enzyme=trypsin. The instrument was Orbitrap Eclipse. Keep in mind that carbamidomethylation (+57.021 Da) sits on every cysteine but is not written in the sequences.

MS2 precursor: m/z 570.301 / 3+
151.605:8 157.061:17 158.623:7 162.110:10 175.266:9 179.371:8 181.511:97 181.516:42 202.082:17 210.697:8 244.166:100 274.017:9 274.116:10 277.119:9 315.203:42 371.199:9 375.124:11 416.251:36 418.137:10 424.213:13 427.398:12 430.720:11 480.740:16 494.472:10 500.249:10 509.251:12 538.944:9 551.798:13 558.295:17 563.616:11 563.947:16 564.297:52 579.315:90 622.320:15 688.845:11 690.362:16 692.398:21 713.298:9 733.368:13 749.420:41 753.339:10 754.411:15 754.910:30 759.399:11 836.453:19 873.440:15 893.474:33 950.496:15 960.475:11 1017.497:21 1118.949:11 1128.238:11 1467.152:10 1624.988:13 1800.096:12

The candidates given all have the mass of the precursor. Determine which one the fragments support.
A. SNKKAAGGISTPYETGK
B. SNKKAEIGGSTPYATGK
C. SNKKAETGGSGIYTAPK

SNKKAETGGSGIYTAPK, candidate C. b and y ions matched in the spectrum: 3 for A, 3 for B and 19 for C.

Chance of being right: 99%
Fragment matches:
b2: 202.082
y2: 244.166
y3: 315.203
b7-H2O²⁺: 371.199
y4: 416.251
b10²⁺: 480.740
b11-H2O²⁺: 500.249
b11²⁺: 509.251
parent-H2O³⁺: 564.297
y5: 579.315
b14-H2O²⁺: 688.845
y14²⁺: 690.362
y6: 692.398
b15²⁺: 733.368
y7: 749.420
y15²⁺: 754.411
b7: 759.399
y8: 836.453
b9: 873.440
y9: 893.474
y10: 950.496
b10: 960.475
b11: 1017.497